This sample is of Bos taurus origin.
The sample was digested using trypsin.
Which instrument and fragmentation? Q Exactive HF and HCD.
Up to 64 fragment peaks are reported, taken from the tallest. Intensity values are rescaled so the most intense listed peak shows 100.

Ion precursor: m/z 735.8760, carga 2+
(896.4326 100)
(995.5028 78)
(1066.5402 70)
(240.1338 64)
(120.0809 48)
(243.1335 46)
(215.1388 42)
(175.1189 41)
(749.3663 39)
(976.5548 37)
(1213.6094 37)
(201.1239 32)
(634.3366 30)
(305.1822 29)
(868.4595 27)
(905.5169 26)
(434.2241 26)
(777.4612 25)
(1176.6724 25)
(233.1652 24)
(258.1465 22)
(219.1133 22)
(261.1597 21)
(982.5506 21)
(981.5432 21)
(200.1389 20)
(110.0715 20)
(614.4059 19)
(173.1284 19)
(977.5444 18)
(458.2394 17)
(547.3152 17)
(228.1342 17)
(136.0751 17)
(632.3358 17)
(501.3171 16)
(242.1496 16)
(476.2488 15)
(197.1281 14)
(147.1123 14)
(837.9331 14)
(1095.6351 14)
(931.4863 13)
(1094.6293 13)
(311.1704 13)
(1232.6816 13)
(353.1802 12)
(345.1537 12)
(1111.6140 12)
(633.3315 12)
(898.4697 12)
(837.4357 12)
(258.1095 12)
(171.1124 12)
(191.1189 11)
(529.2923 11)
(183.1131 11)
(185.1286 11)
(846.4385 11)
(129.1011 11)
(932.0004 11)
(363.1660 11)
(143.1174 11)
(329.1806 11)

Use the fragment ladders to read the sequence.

For the precursor at m/z 735.8760 in charge state 2+, the neutral mass is 1469.737 Da.

Take water plus a proton (19.018) as the start and read the y series from the C-terminus:
y1 147.1123: +128.0945 = K
y3 305.1822: +158.0699 = a gap, perhaps A + S, or G + T
y4 434.2241: +129.0419 = E
y5 547.3152: +113.0911 = L/I
y6 634.3366: +87.0214 = S
y7 749.3663: +115.0297 = D
y8 896.4326: +147.0663 = F
y9 995.5028: +99.0702 = V
y10 1066.5402: +71.0374 = A
y11 1213.6094: +147.0692 = F
How far from the last y ion to MH+? 257.14 = a gap, perhaps A + W, or E + K, or R + T

Reading from the N-terminal end, the b series starts at a proton (1.007):
b ion 258.1465: +257.1392 = a gap, perhaps E + K, or R + T
b ion 476.2488: +218.1023 = a gap, perhaps A + F

These steps get as far as {257.1392}FAVFDSLE{158.0699}K, leaving the gaps open. L is written for L/I.

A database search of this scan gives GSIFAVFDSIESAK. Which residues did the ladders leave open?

- GSI: calculated 257.138, observed 257.1392
- SA: calculated 158.069, observed 158.0699
Peptide mass: 1469.740 Da (calculated).

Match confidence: almost certain, 99%
Assignments: 120.0809 is Imm-F, 129.1011 is y1-H2O, 143.1174 is AV-CO internal, 147.1123 is y1, 171.1124 is AV internal, 191.1189 is FA-CO internal, 200.1389 is y2-H2O, 201.1239 is y2-NH3, 215.1388 is IE-CO internal, 219.1133 is FA internal, 233.1652 is IF-CO internal, 240.1338 is b3-H2O, 243.1335 is IE internal, 258.1465 is b3, 261.1597 is IF internal, 305.1822 is y3, 434.2241 is y4, 458.2394 is b5-H2O, 476.2488 is b5, 529.2923 is y5-H2O, 547.3152 is y5, 634.3366 is y6, 749.3663 is y7, 896.4326 is y8, 995.5028 is y9, 1066.5402 is y10, 1213.6094 is y11